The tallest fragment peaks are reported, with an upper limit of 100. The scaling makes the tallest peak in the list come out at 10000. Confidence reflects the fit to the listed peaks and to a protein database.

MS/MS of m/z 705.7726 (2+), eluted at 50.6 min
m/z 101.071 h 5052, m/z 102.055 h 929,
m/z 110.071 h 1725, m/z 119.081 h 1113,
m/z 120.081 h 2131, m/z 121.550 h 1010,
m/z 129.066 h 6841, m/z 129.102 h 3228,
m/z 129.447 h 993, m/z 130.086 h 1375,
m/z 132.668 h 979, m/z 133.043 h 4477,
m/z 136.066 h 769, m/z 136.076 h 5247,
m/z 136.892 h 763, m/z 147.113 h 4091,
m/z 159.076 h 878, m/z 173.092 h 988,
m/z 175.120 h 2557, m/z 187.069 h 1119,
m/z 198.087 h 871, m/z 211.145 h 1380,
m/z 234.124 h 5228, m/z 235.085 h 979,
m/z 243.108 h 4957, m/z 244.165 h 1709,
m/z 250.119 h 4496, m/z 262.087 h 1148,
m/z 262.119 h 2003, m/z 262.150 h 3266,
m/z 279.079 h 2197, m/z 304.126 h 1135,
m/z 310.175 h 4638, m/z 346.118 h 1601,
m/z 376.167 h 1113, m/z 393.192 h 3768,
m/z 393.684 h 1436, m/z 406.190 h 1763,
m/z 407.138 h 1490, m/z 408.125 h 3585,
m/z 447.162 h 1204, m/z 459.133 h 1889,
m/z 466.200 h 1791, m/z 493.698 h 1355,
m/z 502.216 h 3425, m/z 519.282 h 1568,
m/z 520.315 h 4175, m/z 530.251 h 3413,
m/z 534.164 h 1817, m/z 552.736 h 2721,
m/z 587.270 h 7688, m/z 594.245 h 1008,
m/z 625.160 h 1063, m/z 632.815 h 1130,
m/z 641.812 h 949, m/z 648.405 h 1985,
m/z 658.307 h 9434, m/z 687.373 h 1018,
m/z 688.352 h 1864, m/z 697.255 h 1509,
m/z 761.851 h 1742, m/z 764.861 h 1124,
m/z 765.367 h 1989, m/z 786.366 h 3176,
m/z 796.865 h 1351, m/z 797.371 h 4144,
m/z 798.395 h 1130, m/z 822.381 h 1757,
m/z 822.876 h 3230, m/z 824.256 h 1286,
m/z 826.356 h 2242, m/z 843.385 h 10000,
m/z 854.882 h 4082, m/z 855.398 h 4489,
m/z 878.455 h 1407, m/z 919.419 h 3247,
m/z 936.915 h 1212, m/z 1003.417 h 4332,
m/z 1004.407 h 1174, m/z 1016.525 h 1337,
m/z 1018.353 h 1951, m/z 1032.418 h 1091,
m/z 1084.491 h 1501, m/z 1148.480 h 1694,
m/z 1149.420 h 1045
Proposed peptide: C[+39.9949]YTC[+57.0215]GQAGHMSR (confidence 75%)
Measured neutral mass: 1409.531 Da
Assignments: Q immonium at 101.071 | H immonium at 110.071 | C(cam) immonium at 133.043 | Y immonium at 136.076 | y1 at 175.120 | y2 at 262.150 | a2 at 279.079 | int(C[+57.0215]GQ) at 346.118 | y3-NH3 at 376.167 | y3 at 393.192 | y7(2+) at 393.684 | b3 at 408.125 | int(TC[+57.0215]GQ) at 447.162 | y9-NH3(2+) at 493.698 | y9(2+) at 502.216 | y4 at 530.251 | y10(2+) at 552.736 | y5 at 587.270 | y6 at 658.307 | precursor-NH3(2+) at 697.255 | y7 at 786.366 | b7 at 824.256 | y8-NH3 at 826.356 | y8 at 843.385 | y9 at 1003.417 | b9 at 1018.353

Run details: The protease here was trypsin. Fragmentation | HCD.